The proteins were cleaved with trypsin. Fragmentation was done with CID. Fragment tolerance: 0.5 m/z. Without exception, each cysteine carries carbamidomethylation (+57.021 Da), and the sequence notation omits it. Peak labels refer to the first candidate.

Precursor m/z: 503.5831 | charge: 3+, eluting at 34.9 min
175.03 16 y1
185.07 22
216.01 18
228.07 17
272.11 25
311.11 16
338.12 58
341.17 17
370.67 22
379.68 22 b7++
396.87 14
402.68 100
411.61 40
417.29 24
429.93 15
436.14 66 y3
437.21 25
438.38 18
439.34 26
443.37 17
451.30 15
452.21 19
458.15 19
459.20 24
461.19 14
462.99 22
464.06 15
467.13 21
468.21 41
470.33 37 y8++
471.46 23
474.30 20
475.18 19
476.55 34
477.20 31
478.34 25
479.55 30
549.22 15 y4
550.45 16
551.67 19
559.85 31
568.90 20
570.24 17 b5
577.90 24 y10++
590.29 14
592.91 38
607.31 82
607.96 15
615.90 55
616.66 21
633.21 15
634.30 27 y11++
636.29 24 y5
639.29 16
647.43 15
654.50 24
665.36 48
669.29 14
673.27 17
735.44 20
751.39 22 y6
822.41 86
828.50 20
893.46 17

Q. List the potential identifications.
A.
* QILSQSTDSLNM[+15.9949]R | confident, 99%

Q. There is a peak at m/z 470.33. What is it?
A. Assignment for m/z 470.33: y8++, i.e. the last 8 residues (STDSLNMR), charge 2+.

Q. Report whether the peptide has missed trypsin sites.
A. It has none.